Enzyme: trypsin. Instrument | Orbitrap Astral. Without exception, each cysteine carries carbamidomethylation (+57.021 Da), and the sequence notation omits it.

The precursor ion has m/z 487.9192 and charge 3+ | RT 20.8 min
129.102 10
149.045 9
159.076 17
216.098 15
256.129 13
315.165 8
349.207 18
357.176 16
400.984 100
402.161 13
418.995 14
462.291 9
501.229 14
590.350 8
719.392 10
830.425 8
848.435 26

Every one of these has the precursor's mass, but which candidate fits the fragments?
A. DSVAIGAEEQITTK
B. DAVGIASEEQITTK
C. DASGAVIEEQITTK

Candidate C.

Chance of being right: 0.99
Ions assigned: 129.10 [y1-H2O]; 159.08 [a2]; 216.10 [int(ASG)]; 315.17 [int(SGAV)]; 349.21 [y3]; 402.16 [b5]; 462.29 [y4]; 501.23 [b6]; 590.35 [y5]; 719.39 [y6]; 830.43 [y7-H2O]; 848.44 [y7]